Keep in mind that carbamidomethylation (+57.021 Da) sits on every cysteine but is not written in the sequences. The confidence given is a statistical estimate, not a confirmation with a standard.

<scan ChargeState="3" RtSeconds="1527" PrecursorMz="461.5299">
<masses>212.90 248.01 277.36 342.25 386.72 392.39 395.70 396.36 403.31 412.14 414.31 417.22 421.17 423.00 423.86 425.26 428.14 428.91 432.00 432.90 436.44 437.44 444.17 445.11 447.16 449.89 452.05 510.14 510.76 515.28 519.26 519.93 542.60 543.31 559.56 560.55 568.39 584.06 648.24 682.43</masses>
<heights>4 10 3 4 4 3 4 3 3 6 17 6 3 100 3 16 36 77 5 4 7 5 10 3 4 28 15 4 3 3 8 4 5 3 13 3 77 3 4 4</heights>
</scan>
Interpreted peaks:
b2	248.01
y7(2+)	392.39
b8-H3PO4(2+)	421.17
p-H3PO4(3+)	428.91
y4	444.17
y4 isotope	445.11
y5	515.28
y10-H2O(2+) or y10-NH3(2+)	559.56
y10(2+)	568.39
y11(2+)	648.24
Best candidate: SCSHQTS(+79.97)APSLK
Confidence in the match: medium
Lower-ranked matches: SCSHQT(+79.97)SAPSLK (very low); SCS(+79.97)HQTSAPSLK (very low)
Source protein: Ras-related GTP-binding protein C (Rragc, Q99K70); Location: 375-386; Protein's organism: Mus musculus; Measured neutral mass: 1381.568 Da

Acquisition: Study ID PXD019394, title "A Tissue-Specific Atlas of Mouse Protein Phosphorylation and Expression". The biological material was derived from Mus musculus. Conditions of this sample: run type: fraction series; material: testis; extract: phosphopeptides, SCX-IMAC enrichment; fraction: 10. Digestion enzyme: trypsin. Acquisition details: instrument LTQ Orbitrap, fragmentation CID. Fragments were measured at unit resolution, so match them within 0.5 m/z.